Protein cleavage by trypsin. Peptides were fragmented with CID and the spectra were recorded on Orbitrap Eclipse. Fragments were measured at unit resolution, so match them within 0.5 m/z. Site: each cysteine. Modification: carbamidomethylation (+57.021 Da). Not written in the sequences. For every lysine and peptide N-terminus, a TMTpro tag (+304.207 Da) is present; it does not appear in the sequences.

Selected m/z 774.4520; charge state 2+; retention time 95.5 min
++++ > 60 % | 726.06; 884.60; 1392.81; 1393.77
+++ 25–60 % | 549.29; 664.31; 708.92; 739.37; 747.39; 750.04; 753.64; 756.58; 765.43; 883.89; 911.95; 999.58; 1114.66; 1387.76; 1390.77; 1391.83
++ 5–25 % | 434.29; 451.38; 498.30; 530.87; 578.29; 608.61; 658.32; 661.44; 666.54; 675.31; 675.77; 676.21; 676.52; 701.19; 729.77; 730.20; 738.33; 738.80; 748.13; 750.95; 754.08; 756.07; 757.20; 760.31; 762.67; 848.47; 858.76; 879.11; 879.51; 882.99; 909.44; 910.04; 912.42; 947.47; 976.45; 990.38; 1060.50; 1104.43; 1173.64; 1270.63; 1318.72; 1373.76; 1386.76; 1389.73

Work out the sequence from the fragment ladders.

Precursor m/z 774.4520, charge 2+, neutral mass 1546.889 Da.

In the y series, reading runs from the C-terminus and begins at water plus a proton (19.018):
y 884.60: +865.58 = an open gap
y 999.58: +114.98 = D
y 1114.66: +115.08 = D
From the last y ion to the intact peptide (MH+): 433.24 = E with the terminal +304.21

Take a proton (1.007) as the start and read the b series from the N-terminus:
b1 434.29: +433.28 = E with the terminal +304.21
b2 549.29: +115.00 = D
b3 664.31: +115.02 = D
b5 848.47: +184.16 = a gap that may be A + L/I, or P + S (this step gives no order)
b6 947.47: +99.00 = V
b7 1060.50: +113.03 = L/I
b8 1173.64: +113.14 = L/I
b10 1373.76: +200.12 = a gap that may be A + E, or L/I + S, or T + V (this step gives no order)
Interval from the last b ion to the full peptide (MH+ less H2O): 156.13 = R

Putting the steps together: EDD<184.16>VLL<200.12>R. This is not a full sequence. Leu and Ile weigh the same, so both are written L.

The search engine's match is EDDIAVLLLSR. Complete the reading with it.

184.16 = IA (calculated 184.121)
200.12 = LS (calculated 200.116)
The peptide's calculated mass is 1546.889 Da.

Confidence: high
What each peak is:
884.60,y8
999.58,y9
1114.66,y10
434.29,b1
549.29,b2
664.31,b3
848.47,b5
947.47,b6
1060.50,b7
1173.64,b8
1373.76,b10
765.43,parent-18^2